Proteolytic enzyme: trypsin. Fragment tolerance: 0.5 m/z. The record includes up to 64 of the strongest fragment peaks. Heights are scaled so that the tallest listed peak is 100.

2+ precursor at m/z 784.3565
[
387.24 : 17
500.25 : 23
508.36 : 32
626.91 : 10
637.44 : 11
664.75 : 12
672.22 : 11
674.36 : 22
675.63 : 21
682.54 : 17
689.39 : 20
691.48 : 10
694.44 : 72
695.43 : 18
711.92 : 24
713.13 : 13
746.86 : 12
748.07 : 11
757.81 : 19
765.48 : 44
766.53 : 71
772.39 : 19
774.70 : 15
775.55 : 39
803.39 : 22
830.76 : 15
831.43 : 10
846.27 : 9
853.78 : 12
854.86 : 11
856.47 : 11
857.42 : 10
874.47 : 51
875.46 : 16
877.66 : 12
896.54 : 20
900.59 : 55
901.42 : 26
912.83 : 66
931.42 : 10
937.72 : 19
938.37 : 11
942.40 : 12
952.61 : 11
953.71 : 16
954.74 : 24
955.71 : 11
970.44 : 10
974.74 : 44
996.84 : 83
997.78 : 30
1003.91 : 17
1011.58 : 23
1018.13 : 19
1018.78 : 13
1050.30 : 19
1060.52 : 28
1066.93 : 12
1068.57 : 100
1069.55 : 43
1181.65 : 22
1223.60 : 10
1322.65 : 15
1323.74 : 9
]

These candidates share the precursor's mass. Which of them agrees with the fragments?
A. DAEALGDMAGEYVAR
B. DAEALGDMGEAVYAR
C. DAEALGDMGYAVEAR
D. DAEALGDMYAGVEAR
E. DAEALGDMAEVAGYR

Which one? A, DAEALGDMAGEYVAR.

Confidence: confident, 99%
Fragment annotation: b4 (387.24) | b5 (500.25) | y4 (508.36) | y12++ (626.91) | y5 (637.44) | y13++ (691.48) | y6 (694.44) | y6 iso1 (695.43) | y7 (765.48) | precursor-H2O++ (775.55) | b8 (803.39) | b9-H2O (856.47) | b9 (874.47) | b9 iso1 (875.46) | y8 (896.54) | b10 (931.42) | y9 (1011.58) | b11 (1060.52) | y10 (1068.57) | y10 iso1 (1069.55) | y11 (1181.65) | b12 (1223.60) | b13 (1322.65) | b13 iso1 (1323.74)